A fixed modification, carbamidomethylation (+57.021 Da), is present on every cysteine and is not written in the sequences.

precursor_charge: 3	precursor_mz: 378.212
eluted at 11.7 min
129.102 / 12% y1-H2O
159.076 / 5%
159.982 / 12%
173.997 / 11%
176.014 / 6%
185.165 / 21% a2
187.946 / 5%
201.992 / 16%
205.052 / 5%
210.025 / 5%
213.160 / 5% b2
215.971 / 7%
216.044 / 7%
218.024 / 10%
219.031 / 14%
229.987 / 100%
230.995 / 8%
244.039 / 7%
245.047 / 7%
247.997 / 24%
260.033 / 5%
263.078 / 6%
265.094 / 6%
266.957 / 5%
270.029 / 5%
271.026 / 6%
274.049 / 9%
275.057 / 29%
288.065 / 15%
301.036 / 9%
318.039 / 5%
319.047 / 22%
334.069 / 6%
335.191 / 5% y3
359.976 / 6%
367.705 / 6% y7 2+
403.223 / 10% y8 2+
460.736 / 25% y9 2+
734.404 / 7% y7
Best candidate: LVDAGKVDTSK (good, 90%)
Modifications: none
Molecular formula: C48H85N13O18
Calculated mass: 1131.6136 Da
Bond coverage: 4 of 10
Measured neutral mass: 1131.614 Da

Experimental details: Proteins briefly run into SDS-PAGE, excised as a single band, trypsin-digested; peptides analysed by LC-MS/MS on an Orbitrap Astral. Recorded for this sample: material: biological traces on historical clothing; extract: SDS-PAGE single band, trypsin digest. Digestion of the proteins employed trypsin. The data come from Orbitrap Astral.